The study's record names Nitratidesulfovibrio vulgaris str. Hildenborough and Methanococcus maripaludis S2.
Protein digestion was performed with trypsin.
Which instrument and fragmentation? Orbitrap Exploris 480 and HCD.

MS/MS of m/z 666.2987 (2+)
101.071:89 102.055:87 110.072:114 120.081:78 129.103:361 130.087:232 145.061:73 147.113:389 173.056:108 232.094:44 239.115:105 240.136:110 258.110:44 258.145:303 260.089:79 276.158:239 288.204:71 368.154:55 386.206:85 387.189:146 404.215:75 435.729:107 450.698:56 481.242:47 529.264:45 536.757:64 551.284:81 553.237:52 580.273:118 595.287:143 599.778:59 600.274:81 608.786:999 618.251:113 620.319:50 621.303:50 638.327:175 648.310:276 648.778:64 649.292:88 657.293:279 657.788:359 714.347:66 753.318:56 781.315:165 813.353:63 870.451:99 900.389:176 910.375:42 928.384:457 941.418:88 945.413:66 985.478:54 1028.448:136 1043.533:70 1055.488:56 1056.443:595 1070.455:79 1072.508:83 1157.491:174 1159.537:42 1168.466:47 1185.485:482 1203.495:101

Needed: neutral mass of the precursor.
1330.583 Da, i.e. (m/z − 1.00728) × 2.

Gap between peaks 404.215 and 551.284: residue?
The spacing of 147.069 matches phenylalanine (F), whose residue mass is 147.068.

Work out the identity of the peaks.
101.07 = immonium Q, 102.06 = immonium E, 120.08 = immonium F, 129.10 = y1-H2O, 130.09 = y1-NH3, 145.06 = a2, 147.11 = y1, 173.06 = b2, 232.09 = a3, 258.11 = internal QE, 258.15 = y2-H2O, 260.09 = b3, 276.16 = y2, 386.21 = y3-H2O, 387.19 = y3-NH3, 404.22 = y3, 435.73 = y6++, 536.76 = y8++, 551.28 = y4, 580.27 = y9++, 599.78 = y10-H2O++, 600.27 = y10-NH3++, 608.79 = y10++, 618.25 = b6, 657.29 = precursor-H2O++, 657.79 = precursor-NH3++, 714.35 = y5, 753.32 = a7, 781.32 = b7, 870.45 = y6, 900.39 = a8, 910.38 = b8-H2O, 928.38 = b8, 985.48 = y7, 1028.45 = a9, 1055.49 = y8-NH3, 1056.44 = b9, 1072.51 = y8, 1157.49 = a10, 1159.54 = y9, 1168.47 = b10-NH3, 1185.49 = b10

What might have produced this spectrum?
DGSSDRYFQEK 0.99